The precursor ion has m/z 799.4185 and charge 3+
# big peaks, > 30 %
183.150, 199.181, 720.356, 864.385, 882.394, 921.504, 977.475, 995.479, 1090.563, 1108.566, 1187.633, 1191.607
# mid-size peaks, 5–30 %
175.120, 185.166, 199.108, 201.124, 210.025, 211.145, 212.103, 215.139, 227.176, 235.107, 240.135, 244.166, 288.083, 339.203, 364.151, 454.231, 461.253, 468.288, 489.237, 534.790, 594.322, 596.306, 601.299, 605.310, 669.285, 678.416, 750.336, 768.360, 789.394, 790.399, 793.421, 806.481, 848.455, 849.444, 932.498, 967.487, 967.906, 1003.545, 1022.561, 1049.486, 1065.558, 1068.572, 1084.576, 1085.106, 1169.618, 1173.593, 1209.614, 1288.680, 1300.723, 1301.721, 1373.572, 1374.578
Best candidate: ESVTDHVNLITPLEKPLQN[Deamidated]FT
Conf.: moderate, 65%
Lower-ranked matches: ESVTDHVNLITPLEKPLQ[Deamidated]NFT [very weak, 35%]
The site of the modification is ambiguous.
Species: Homo sapiens
Fragment annotation under the best match: y6 = 720.356 | y7 = 848.455 | y10 = 1187.633 | y10^2 = 594.322 | y11 = 1288.680 | b6 = 669.285 | b7 = 768.360 | b8 = 882.394 | b9 = 995.479 | b10 = 1108.566 | b11 = 1209.614 | b11^2 = 605.310 | b19^2 = 1065.558 | y3-H2O = 364.151 | y10-H2O = 1169.618 | b7-H2O = 750.336 | b8-H2O = 864.385 | b9-H2O^2 = 489.237 | b11-H2O = 1191.607 | b11-H2O^2 = 596.306 | a9 = 967.487 | parent-H2O^3 = 793.421 | internal PL-CO = 183.150 | internal TP = 199.108 | internal LI-CO = 199.181 | internal VT = 201.124 | internal PL = 211.145 | internal IT = 215.139 | internal LI = 227.176 | internal PLQ = 339.203 | internal PLQN[Deamidated] = 454.231 | internal PLQN[Deamidated]F = 601.299 | internal PLEKPL = 678.416

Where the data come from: The analysed material came from Homo sapiens. Sample conditions: material: lung tissue; clinical group: adjacent non-malignant lung tissue; method: nanoLC-MS/MS, Q Exactive Plus, data-dependent, label-free. Ions fragmented via HCD.